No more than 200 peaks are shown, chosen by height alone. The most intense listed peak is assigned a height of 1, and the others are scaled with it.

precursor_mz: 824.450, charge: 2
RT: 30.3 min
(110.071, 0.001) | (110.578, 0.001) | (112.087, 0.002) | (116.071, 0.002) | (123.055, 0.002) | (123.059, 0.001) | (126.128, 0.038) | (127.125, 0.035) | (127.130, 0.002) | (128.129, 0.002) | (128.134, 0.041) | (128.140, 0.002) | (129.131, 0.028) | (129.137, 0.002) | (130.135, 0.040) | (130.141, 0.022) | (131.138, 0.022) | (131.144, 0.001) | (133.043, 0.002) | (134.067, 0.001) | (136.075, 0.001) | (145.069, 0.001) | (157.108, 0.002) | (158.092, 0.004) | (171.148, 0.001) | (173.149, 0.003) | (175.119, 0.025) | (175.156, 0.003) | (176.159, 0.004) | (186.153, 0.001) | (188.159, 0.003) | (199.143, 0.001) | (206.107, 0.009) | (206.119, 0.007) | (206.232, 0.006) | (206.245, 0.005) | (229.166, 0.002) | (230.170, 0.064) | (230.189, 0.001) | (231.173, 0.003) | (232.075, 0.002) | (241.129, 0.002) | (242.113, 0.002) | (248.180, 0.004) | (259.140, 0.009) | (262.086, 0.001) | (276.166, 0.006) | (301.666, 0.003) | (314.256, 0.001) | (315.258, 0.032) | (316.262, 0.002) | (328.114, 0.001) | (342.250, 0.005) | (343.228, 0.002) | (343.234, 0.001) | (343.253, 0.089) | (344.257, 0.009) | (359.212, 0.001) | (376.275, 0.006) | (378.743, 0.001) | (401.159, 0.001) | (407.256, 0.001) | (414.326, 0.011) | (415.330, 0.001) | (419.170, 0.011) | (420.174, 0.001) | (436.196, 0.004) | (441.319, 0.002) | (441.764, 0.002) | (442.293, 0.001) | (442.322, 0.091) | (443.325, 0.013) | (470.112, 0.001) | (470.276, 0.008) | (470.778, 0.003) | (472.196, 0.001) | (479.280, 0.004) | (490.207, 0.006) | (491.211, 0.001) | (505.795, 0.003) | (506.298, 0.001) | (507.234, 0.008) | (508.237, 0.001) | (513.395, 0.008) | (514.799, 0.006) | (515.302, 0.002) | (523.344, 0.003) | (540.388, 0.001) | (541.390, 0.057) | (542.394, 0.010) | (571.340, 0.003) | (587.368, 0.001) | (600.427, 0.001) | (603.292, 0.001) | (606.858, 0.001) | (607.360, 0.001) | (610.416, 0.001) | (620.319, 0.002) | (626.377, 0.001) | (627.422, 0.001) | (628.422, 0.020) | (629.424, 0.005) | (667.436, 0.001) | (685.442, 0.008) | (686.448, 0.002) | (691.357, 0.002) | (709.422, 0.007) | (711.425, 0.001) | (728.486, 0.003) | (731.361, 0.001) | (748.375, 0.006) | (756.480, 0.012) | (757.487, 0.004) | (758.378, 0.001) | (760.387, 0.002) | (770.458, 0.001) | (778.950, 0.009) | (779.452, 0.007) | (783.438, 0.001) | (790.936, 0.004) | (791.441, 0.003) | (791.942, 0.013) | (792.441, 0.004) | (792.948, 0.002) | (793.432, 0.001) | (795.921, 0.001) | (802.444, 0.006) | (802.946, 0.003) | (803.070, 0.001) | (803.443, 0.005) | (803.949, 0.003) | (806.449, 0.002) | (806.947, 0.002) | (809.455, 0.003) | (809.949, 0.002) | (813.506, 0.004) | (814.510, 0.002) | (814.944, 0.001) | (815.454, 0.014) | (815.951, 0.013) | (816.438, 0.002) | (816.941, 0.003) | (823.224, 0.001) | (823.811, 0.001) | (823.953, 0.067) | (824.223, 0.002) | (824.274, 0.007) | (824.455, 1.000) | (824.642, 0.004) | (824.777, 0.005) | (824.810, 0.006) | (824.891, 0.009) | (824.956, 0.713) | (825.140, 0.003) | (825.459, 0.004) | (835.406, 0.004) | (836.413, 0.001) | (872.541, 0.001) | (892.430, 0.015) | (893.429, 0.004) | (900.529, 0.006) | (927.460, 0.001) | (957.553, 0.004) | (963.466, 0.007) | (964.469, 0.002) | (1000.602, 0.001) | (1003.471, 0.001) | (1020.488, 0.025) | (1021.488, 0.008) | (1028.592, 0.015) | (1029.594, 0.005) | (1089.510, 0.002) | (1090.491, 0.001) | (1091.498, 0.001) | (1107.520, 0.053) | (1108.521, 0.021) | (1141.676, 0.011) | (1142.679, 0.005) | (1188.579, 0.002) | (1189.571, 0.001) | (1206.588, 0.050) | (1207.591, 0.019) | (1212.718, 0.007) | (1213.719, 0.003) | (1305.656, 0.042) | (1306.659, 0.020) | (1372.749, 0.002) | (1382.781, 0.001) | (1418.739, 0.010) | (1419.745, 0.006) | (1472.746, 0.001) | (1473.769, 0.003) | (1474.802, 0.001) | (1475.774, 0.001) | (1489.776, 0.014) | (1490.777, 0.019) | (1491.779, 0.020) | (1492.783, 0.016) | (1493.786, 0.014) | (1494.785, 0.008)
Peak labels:
y1 +R 175.119
y2 +T 276.166
y3 +C[Carbamidomethyl] 436.196
y4 +A 507.234
y5 +I 620.319
y6 +A 691.357
y7 +G 748.375
y8 +S 835.406
y9 +G 892.430
y10 +A 963.466
y11 +G 1020.488
y12 +S 1107.520
y13 +V 1206.588
y14 +V 1305.656
b1 +[TMT6plex]-L 343.253
b2 +V 442.322
b3 +V 541.390
b4 +S 628.422
b5 +G 685.442
b6 +A 756.480
b7 +G 813.506
b8 +S 900.529
b9 +G 957.553
b10 +A 1028.592
b11 +I 1141.676
b12 +A 1212.718
b13 +C[Carbamidomethyl] 1372.749
y1-H2O 157.108
y1-NH3 158.092
y2-NH3 259.140
y3-NH3 419.170
y4-NH3 490.207
y5-NH3 603.292
y12-H2O 1089.510
y12-NH3 1090.491
y13-H2O 1188.579
b4-H2O 610.416
b5-H2O 667.436
a1 315.258
a2 414.326
a3 513.395
a4 600.427
a6 728.486
a8 872.541
a10 1000.602
precursor-H2O^2 815.454
precursor^2 824.455
internal-VV-CO 171.148
internal-VV 199.143
internal-AC[Carbamidomethyl] 232.075
internal-C[Carbamidomethyl]T 262.086
immonium R-NH3 112.087
immonium C(cam) 133.043
whole tag 230.170
tag reporter 126.128
tag reporter 127.125
tag reporter 127.130
tag reporter 128.129
tag reporter 128.134
tag reporter 128.140
tag reporter 129.131
tag reporter 129.137
tag reporter 130.135
tag reporter 130.141
tag reporter 131.138
tag reporter 131.144
whole tag iso1 231.173
a1 iso1 316.262
b1 iso1 344.257
a2 iso1 415.330
y3-NH3 iso1 420.174
b2 iso1 443.325
y4-NH3 iso1 491.211
y4 iso1 508.237
b3 iso1 542.394
b4 iso1 629.424
b5 iso1 686.448
b6 iso1 757.487
b7 iso1 814.510
precursor-H2O^2 iso1 815.951
y8 iso1 836.413
y9 iso1 893.429
y10 iso1 964.469
y11 iso1 1021.488
b10 iso1 1029.594
y12-NH3 iso1 1091.498
y12 iso1 1108.521
b11 iso1 1142.679
y13 iso1 1207.591
b12 iso1 1213.719
y14 iso1 1306.659
Best match: [TMT6plex]-LVVSGAGSGAIAC[Carbamidomethyl]TR
Reliability: 0.90
Modifications: a TMT 6/10/11-plex tag on the N-terminus and carbamidomethylation on C13
Elemental formula: C66[13C]4H123N20[15N]O22S
Share of listed intensity explained: 65%
Bond coverage: 14 of 14
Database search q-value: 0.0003
Observed mass: 1646.885 Da

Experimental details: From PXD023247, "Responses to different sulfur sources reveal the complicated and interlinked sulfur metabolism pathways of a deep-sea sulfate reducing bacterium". Sample source (organism): Oceanidesulfovibrio marinus. Experimental condition: run type: fraction series; strain: CS1; material: cells. Cleavage enzyme: trypsin. For these measurements the instrument was Q Exactive Plus and fragmentation was done by HCD.